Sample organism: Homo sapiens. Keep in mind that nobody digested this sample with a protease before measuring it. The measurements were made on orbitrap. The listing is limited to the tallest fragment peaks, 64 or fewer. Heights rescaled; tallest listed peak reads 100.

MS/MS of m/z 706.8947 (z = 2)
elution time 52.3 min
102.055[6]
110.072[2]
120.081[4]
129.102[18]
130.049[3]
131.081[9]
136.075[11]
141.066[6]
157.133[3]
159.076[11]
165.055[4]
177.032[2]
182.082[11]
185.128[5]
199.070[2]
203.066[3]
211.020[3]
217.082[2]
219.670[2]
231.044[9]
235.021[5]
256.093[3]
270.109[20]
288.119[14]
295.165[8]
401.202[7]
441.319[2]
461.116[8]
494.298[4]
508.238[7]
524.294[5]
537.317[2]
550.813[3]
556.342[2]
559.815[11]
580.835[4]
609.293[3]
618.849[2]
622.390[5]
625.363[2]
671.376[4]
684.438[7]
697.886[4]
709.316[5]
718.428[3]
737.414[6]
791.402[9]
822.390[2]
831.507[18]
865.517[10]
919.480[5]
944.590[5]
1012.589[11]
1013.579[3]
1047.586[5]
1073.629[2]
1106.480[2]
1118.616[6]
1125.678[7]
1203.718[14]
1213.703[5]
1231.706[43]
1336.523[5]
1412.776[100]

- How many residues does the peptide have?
  Peptide length = 12 residues.

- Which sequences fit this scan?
  ASELFKDKKALY, probability 99%

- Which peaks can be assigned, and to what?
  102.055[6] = immonium E
110.072[2] = ?
120.081[4] = immonium F
129.102[18] = ?
130.049[3] = ?
131.081[9] = a2
136.075[11] = immonium Y
141.066[6] = b2-18
157.133[3] = internal-AL-28
159.076[11] = b2
165.055[4] = ?
177.032[2] = ?
182.082[11] = y1
185.128[5] = internal-AL
199.070[2] = internal-SE-18
203.066[3] = ?
211.020[3] = ?
217.082[2] = internal-SE
219.670[2] = ?
231.044[9] = ?
235.021[5] = ?
256.093[3] = ?
270.109[20] = b3-18
288.119[14] = b3
295.165[8] = y2
401.202[7] = b4
441.319[2] = internal-KKAL
461.116[8] = ?
494.298[4] = y4
508.238[7] = ?
524.294[5] = b9^2
537.317[2] = ?
550.813[3] = b10-18^2
556.342[2] = ?
559.815[11] = b10^2
580.835[4] = ?
609.293[3] = ?
618.849[2] = y10-18^2
622.390[5] = y5
625.363[2] = ?
671.376[4] = y11^2
684.438[7] = ?
697.886[4] = parent-18^2
709.316[5] = ?
718.428[3] = ?
737.414[6] = y6
791.402[9] = b7
822.390[2] = ?
831.507[18] = ?
865.517[10] = y7
919.480[5] = b8
944.590[5] = ?
1012.589[11] = y8
1013.579[3] = ?
1047.586[5] = b9
1073.629[2] = ?
1106.480[2] = ?
1118.616[6] = b10
1125.678[7] = y9
1203.718[14] = a11
1213.703[5] = b11-18
1231.706[43] = b11
1336.523[5] = ?
1412.776[100] = parent

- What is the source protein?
  Unconventional myosin-Ib (MYO1B, O43795), residues 944 to 955.

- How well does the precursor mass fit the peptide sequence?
  Taking 706.8928 as the calculated m/z, the error equals +2.6 ppm.

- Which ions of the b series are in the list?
  b2, b3, b4, b7, b8, b9, b10 and b11.